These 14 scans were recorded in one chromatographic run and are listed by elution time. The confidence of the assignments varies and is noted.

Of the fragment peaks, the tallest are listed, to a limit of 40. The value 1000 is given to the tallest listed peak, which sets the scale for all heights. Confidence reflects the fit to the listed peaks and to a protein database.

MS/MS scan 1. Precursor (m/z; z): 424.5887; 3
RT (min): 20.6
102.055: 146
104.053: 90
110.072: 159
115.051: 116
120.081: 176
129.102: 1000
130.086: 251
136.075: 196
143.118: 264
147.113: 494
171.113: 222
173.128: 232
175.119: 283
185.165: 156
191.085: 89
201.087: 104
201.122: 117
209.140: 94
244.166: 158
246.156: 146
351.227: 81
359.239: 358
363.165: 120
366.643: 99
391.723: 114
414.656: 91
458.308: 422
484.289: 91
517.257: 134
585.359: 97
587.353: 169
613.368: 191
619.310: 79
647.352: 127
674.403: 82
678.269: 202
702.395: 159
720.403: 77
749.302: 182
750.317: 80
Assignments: 175.119 -> y(1) +R | 246.156 -> y(2) +A | 359.239 -> y(3) +L | 458.308 -> y(4) +V | 587.353 -> y(5) +E | 613.368 -> b(5) | 102.055 -> imm E
Proposed sequence: KIKENAEVLAR at M+1 - 99%

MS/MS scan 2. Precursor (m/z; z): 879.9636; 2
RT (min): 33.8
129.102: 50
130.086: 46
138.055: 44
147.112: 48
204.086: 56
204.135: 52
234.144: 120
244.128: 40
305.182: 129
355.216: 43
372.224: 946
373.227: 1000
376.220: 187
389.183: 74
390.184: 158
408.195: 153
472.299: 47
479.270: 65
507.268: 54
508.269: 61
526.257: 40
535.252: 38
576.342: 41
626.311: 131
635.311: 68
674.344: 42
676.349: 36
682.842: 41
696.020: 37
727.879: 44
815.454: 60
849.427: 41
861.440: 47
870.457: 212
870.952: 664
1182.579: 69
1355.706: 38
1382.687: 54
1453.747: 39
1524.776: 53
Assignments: 147.112 -> y(1) +K | 234.144 -> y(2) +S | 305.182 -> y(3) +A | 376.220 -> y(4) +A | 576.342 -> y(6) +SI | 535.252 -> b(10)++ | 1182.579 -> b(11) +I | 635.311 -> b(12)++ +S | 1382.687 -> b(13) +I | 1453.747 -> b(14) +A | 1524.776 -> b(15) +A | 129.102 -> y(1)-H2O | 130.086 -> y(1)-NH3 | 526.257 -> b(10)-H2O++ | 626.311 -> b(12)-H2O++ | 682.842 -> b(13)-H2O++ | 870.457 -> precursor-H2O++ | 870.952 -> precursor-NH3++
Proposed sequence: QGRNPQTGETISIAASK at M+1 - 90%

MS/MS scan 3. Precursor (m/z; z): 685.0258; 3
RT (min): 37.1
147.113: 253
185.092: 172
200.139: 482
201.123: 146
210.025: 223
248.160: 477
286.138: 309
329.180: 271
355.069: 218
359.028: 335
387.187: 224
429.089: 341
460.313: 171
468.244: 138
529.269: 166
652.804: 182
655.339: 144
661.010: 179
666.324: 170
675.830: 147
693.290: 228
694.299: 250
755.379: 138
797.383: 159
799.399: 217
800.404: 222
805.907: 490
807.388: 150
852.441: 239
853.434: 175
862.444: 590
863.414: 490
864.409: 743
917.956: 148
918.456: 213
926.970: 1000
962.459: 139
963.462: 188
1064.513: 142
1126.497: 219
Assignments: 147.113 -> y(1) +K | 248.160 -> y(2) +T | 460.313 -> y(4) +LV | 852.441 -> y(7) +YND | 655.339 -> y(11)++ | 755.379 -> y(13)++ +EA | 805.907 -> y(14)++ +T | 862.444 -> y(15)++ +I | 926.970 -> y(16)++ +E | 661.010 -> y(17)+++ +K | 200.139 -> b(2) +AK | 329.180 -> b(3) +E | 797.383 -> y(14)-NH3++ | 917.956 -> y(16)-H2O++ | 918.456 -> y(16)-NH3++ | 201.123 -> internal VT
Proposed sequence: AKEITEASQNKYNDLVTK at M+1 - 99%

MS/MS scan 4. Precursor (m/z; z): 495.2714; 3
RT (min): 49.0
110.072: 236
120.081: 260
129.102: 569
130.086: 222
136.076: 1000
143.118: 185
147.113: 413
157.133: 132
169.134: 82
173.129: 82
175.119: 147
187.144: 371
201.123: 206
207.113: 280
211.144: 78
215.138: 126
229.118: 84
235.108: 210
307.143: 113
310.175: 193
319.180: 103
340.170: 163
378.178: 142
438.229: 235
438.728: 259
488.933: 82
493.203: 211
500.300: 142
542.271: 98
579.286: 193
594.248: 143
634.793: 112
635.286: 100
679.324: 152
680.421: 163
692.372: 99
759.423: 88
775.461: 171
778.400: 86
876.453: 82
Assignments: 147.113 -> y(1) +K | 759.423 -> y(7) | 500.300 -> b(4) | 319.180 -> b(5)++ +H | 129.102 -> y(1)-H2O | 130.086 -> y(1)-NH3 | 310.175 -> b(5)-H2O++ | 488.933 -> precursor-H2O+++ | 110.072 -> imm H | 120.081 -> imm F
Proposed sequence: RFPVHSPSIDSIK at M+1 - 75%

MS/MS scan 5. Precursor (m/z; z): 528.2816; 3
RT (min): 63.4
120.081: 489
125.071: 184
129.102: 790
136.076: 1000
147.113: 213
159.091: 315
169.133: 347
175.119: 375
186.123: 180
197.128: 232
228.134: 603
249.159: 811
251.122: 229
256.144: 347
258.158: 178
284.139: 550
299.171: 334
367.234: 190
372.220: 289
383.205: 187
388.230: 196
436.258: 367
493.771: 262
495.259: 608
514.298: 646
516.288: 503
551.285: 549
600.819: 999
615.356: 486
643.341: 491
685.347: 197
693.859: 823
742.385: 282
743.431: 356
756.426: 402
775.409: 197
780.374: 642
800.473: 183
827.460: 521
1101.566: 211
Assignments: 436.258 -> y(8)++ | 493.771 -> y(9)++ +D | 1101.566 -> y(10) +D | 551.285 -> y(10)++ | 600.819 -> y(11)++ +V | 693.859 -> y(12)++ +W | 742.385 -> y(13)++ +P | 495.259 -> y(13)+++ | 197.128 -> b(2) +VP | 383.205 -> b(3) +W | 685.347 -> y(12)-NH3++ | 169.133 -> a(2) | 159.091 -> imm W
Proposed sequence: VPWVDDKGQVQVNV - 75%

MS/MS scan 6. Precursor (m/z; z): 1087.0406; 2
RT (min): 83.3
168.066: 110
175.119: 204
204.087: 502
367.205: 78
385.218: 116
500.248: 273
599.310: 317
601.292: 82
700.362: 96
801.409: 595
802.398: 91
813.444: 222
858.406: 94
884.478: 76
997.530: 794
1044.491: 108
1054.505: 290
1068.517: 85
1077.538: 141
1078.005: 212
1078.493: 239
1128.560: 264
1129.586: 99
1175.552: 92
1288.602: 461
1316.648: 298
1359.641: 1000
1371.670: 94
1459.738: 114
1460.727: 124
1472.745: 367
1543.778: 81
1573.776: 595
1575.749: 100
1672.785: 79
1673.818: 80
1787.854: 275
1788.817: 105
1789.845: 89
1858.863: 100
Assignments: 175.119 -> y(1) +R | 801.409 -> y(7) | 997.530 -> y(9) +PV | 1128.560 -> y(10) +M | 1288.602 -> y(11) +C[Carbamidomethyl] | 1359.641 -> y(12) +A | 1573.776 -> y(14) +TI | 1787.854 -> y(16) +DV | 385.218 -> b(4) | 500.248 -> b(5) +D | 599.310 -> b(6) +V | 700.362 -> b(7) +T | 813.444 -> b(8) +I | 884.478 -> b(9) +A | 1175.552 -> b(11) +C[Carbamidomethyl]M | 1371.670 -> b(13) +PV | 367.205 -> b(4)-H2O | 1077.538 -> precursor-H2O++
Proposed sequence: ANKADVTIAC[Carbamidomethyl]MPVPIEEASR at M+1 - 99%

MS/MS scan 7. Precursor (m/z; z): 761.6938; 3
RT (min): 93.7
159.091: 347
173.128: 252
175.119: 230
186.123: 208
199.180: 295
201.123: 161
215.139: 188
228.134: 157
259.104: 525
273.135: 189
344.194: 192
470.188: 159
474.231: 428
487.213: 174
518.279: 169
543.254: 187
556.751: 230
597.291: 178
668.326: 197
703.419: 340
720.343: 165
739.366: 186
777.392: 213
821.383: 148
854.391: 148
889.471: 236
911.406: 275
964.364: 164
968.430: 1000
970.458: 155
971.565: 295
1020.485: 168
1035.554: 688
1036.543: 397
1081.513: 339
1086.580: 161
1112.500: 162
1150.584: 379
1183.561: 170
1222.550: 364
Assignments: 597.291 -> y(5) | 668.326 -> y(6) +A | 739.366 -> y(7) +A | 854.391 -> y(8) +D | 911.406 -> y(9) +G | 968.430 -> y(10) +G | 1081.513 -> y(11) +L | 543.254 -> b(5) | 1112.500 -> b(11)-H2O | 1183.561 -> b(12)-H2O | 228.134 -> internal LGG | 159.091 -> imm W
Proposed sequence: WGEGITEAGQTALGGDAASYAEK at M+1 - 90%

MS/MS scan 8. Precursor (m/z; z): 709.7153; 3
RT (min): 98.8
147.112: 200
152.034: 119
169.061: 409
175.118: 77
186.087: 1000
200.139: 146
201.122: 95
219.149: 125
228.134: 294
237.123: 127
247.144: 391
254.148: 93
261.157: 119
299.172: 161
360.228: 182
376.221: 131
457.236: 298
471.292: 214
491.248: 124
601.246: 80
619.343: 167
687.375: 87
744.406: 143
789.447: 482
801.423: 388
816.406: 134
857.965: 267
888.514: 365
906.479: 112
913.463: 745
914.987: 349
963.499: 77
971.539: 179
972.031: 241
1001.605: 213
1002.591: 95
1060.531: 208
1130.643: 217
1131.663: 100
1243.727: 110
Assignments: none made
Proposed sequence: unidentified

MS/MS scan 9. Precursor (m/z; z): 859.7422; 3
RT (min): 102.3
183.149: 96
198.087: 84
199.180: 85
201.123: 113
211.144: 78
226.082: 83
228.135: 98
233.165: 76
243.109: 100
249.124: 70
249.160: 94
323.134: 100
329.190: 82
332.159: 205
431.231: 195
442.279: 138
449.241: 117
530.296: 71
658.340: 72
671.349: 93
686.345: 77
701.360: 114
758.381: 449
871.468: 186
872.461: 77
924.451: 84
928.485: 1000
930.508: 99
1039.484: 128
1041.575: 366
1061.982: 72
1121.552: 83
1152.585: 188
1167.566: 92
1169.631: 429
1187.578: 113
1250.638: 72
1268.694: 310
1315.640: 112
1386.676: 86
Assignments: 686.345 -> y(6) | 924.451 -> y(8) +TH | 1039.484 -> y(9) +D | 1152.585 -> y(10) +L | 1315.640 -> y(11) +Y | 1386.676 -> y(12) +A | 1061.982 -> y(18)++ | 243.109 -> b(2) +QN | 226.082 -> b(2)-NH3 | 323.134 -> b(3)-NH3
Proposed sequence: QNPLYEDTDLAYLDTHYYGGVK at M+2 - 90%

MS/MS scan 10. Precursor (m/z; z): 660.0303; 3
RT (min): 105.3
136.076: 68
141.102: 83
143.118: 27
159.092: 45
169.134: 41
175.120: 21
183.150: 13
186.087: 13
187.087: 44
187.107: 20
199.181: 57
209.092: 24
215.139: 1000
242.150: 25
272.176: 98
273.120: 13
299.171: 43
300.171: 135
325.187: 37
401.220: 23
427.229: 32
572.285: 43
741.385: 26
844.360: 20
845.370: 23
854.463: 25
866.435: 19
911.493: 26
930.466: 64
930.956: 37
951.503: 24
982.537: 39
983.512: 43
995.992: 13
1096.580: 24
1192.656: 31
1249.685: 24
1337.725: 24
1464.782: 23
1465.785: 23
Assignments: 215.139 -> y(2) +PV | 300.171 -> b(2) +LW | 401.220 -> b(3) +T | 572.285 -> b(5) +NG | 1096.580 -> b(10) | 1337.725 -> b(12) +LQ | 1465.785 -> b(13) +Q | 325.187 -> y(3)-H2O | 272.176 -> a(2) | 186.087 -> internal QG | 242.150 -> internal LQ | 273.120 -> internal TNG | 299.171 -> internal QGL | 427.229 -> internal LQQG | 159.092 -> imm W
Proposed sequence: LWTNGPIADKLQQGLQPV - 90%

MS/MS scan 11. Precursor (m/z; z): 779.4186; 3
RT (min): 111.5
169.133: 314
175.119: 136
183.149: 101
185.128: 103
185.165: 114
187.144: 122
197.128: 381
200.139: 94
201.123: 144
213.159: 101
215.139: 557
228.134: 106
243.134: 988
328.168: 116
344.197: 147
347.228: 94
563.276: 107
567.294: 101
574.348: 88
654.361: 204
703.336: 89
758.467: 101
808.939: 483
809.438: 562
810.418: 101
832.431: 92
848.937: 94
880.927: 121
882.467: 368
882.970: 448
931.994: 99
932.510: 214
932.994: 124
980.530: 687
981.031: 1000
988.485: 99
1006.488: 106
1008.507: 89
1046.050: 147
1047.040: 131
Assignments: 347.228 -> y(3) +TVK | 808.939 -> y(14)++ | 882.467 -> y(15)++ +F | 931.994 -> y(16)++ +V | 980.530 -> y(17)++ +P | 1046.050 -> y(18)++ +M | 243.134 -> b(2) +LE | 215.139 -> a(2) | 328.168 -> internal MPV | 344.197 -> internal PVF | 809.438 -> y(14)++ iso1 | 882.970 -> y(15)++ iso1 | 981.031 -> y(17)++ iso1
Proposed sequence: LEMPVFPEDRFVDAIVQTVK at M+3 - 90%

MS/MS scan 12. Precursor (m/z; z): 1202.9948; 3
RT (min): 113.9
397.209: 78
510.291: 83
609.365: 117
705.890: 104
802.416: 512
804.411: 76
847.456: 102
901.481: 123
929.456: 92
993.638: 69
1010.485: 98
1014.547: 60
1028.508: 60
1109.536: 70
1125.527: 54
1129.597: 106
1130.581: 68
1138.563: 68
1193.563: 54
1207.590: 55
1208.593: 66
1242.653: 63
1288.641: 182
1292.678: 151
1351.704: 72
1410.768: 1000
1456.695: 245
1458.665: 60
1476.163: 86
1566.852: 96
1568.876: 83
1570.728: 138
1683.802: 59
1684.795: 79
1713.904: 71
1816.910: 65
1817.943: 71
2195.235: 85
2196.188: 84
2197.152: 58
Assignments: 802.416 -> y(7) | 901.481 -> y(8) +V | 1129.597 -> y(10) +DI | 1410.768 -> y(13) +PAI | 705.890 -> y(13)++ | 1566.852 -> y(15) +GV | 1713.904 -> y(16) +F | 993.638 -> b(9) | 847.456 -> b(15)++ | 609.365 -> b(11)-H2O++ | 397.209 -> internal PAID | 510.291 -> internal PAIDI
Proposed sequence: LVETLKPLVQNDEVDVVFGVPAIDIVPVVEAC[Carbamidomethyl]K at M+2 - 90%

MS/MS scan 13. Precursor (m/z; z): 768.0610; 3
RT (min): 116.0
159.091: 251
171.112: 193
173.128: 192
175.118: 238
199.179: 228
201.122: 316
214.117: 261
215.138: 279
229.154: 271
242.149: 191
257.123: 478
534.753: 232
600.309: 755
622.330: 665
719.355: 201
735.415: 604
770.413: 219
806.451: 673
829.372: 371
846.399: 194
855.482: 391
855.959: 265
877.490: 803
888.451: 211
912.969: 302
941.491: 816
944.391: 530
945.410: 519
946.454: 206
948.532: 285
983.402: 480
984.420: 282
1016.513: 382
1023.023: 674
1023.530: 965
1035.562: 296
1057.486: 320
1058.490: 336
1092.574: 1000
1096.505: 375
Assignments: 600.309 -> y(6) | 829.372 -> y(9) +GGD | 944.391 -> y(10) +D | 1057.486 -> y(11) +L | 214.117 -> b(3) +AAA | 846.399 -> b(9) | 1016.513 -> b(11) +VA | 1058.490 -> y(11) iso1
Proposed sequence: AAAIEGADFVALILDGGDPNGANK at M+3 - 90%

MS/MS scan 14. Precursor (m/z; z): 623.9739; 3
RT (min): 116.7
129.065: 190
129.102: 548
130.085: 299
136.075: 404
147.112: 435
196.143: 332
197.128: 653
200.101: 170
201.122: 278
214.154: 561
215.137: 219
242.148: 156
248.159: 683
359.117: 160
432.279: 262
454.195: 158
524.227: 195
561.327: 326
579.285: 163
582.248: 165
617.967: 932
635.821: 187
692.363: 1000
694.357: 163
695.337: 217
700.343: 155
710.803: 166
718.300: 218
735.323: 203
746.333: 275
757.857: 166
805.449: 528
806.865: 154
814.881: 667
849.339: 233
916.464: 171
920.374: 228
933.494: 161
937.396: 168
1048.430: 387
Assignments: 147.112 -> y(1) +K | 248.159 -> y(2) +T | 432.279 -> y(4) +AI | 561.327 -> y(5) +E | 692.363 -> y(6) +M | 805.449 -> y(7) +I | 933.494 -> y(8) +Q | 700.343 -> y(12)++ | 757.857 -> y(13)++ +D | 814.881 -> y(14)++ +N | 242.148 -> b(2) +QI | 735.323 -> b(6) | 937.396 -> b(8) +MA | 129.102 -> y(1)-H2O | 130.085 -> y(1)-NH3 | 916.464 -> y(8)-NH3 | 454.195 -> b(4)-NH3 | 718.300 -> b(6)-NH3 | 849.339 -> b(7)-NH3 | 920.374 -> b(8)-NH3 | 1048.430 -> b(9)-NH3 | 214.154 -> a(2) | 617.967 -> precursor-H2O+++ | 197.128 -> internal IT-H2O | 200.101 -> internal AQ | 215.137 -> internal IT
Proposed sequence: QINDEIMAQIMEAITK + a sodium ion in place of a proton (+21.982 Da) (site open) - 90%

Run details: Proteolysis was carried out with trypsin.